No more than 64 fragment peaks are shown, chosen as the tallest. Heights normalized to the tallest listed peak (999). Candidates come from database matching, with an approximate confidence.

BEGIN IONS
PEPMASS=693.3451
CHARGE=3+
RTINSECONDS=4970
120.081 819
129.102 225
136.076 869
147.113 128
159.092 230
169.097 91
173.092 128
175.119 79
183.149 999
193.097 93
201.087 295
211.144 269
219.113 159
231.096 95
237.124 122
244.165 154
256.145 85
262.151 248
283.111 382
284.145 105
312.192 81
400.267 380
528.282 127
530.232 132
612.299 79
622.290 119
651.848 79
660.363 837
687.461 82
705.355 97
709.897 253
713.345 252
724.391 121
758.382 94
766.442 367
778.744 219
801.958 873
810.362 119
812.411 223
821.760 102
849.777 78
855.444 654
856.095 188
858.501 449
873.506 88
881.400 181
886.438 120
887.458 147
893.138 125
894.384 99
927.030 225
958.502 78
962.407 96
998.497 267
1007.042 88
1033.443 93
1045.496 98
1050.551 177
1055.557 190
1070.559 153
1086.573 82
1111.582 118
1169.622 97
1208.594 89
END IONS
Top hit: MYPWM[Oxidation]ALVAIQNEDPRK - likely, 80% or M[Oxidation]YPWMALVAIQNEDPRK - long shot, 10%
Explained peaks, assuming the first: [(129.102, "y1-H2O+"), (136.076, "imm Y"), (147.113, "y1+"), (159.092, "imm W"), (400.267, "y3+"), (758.382, "y6+"), (886.438, "y7+"), (1070.559, "y9+"), (1169.622, "y10+")]

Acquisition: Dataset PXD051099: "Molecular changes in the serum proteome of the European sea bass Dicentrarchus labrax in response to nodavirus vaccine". Sample species: Dicentrarchus labrax. Recorded for this sample: material: blood serum. Enzymatic digestion was performed using trypsin. Acquired on Orbitrap Exploris 480.